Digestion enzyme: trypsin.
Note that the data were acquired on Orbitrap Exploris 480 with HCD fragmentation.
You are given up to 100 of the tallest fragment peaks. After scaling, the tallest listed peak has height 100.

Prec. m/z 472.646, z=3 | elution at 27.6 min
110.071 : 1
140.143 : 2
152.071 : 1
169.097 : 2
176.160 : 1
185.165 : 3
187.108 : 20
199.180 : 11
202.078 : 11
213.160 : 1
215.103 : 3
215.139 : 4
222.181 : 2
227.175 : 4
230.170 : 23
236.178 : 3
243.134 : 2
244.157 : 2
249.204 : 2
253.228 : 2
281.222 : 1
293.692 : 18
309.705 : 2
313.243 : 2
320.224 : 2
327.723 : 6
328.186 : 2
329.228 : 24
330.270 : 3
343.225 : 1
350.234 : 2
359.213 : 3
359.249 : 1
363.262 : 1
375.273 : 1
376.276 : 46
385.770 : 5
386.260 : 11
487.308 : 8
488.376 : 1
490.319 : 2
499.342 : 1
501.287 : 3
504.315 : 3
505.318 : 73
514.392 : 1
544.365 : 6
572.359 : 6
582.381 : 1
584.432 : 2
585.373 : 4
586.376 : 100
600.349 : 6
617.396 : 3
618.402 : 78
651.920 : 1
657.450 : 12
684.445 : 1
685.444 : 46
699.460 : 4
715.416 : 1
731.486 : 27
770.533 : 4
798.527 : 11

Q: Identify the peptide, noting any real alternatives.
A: LK[+229.1629]DVILEK[+229.1629], 0.99

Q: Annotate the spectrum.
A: 185.17 (internal VI-CO), 187.11 (internal DV-CO), 213.16 (internal VI), 215.10 (internal DV), 215.14 (internal LE-CO), 227.18 (b2-H2O++), 230.17 (tag ion), 236.18 (b2++), 243.13 (internal LE), 244.16 (y2-H2O++), 293.69 (b3++), 309.71 (y3++), 328.19 (internal DVI), 343.23 (b4++), 359.25 (y1-NH3+), 376.28 (y1+), 487.31 (y2-H2O+), 505.32 (y2+), 572.36 (internal K[+229.1629]DV), 586.38 (b3+), 618.40 (y3+), 651.92 (y7++), 657.45 (a4+), 685.44 (b4+), 731.49 (y4+), 770.53 (a5+), 798.53 (b5+)

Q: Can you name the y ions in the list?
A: y1, y2, y3, y4 and y7.

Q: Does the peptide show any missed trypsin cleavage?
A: The peptide has 1, after K2.

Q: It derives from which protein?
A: Trigger factor (EG352_10870, A0AAD0YSS9, Chryseobacterium indologenes), residues 418 to 425; it is shared, with other genes numbering 5.